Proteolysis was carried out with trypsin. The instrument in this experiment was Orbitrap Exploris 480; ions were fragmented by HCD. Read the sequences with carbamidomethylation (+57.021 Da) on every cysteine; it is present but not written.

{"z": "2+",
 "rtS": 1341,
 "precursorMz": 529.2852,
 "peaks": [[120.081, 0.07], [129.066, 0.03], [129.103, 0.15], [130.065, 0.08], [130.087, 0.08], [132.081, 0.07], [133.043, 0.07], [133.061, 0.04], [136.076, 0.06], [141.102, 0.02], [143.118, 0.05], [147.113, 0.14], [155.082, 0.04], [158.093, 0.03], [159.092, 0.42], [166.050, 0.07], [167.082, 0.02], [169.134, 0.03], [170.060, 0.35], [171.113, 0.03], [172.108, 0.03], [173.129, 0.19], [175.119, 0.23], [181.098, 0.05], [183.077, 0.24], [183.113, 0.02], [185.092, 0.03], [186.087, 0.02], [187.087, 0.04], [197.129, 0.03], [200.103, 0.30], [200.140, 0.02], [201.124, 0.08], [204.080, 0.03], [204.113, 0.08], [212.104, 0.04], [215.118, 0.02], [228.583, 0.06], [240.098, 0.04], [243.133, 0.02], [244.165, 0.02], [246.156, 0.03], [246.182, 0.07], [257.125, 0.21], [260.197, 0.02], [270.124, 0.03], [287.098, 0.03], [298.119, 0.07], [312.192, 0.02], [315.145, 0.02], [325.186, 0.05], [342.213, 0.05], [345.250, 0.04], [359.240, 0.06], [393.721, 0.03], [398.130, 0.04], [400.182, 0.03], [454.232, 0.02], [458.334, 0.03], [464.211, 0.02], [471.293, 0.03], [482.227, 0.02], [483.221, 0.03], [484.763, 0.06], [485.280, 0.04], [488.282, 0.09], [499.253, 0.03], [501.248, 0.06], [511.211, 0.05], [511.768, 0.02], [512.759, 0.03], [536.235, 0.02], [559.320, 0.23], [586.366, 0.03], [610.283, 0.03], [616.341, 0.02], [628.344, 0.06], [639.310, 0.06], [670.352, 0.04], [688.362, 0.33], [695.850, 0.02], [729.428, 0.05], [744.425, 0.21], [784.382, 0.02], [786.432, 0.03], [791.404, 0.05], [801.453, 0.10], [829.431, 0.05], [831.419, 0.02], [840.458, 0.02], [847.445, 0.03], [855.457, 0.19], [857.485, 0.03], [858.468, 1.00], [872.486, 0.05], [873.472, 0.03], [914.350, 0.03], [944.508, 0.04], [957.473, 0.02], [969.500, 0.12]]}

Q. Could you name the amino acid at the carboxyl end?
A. R, arginine.

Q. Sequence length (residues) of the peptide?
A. Residues: 10.

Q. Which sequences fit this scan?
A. AQGLEAELAR
Reliability: secure, 99%
Not ruled out: none

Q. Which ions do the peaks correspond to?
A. 143.118 GL-CO internal, 158.093 y1-NH3, 171.113 GL internal, 172.108 a2, 175.119 y1, 183.077 b2-NH3, 186.087 QG internal, 200.103 b2, 240.098 b3-NH3, 243.133 LE internal, 246.156 y2, 257.125 b3, 342.213 y3-NH3, 359.240 y3, 482.227 b5-NH3, 484.763 y9-H2O²⁺, 488.282 y4, 499.253 b5, 559.320 y5, 670.352 y6-H2O, 688.362 y6, 801.453 y7, 840.458 y8-H2O, 858.468 y8, 969.500 y9-NH3

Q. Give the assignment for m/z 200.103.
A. The ion observed at m/z 200.103 is b2. It represents the first 2 residues (AQ), charge 1+.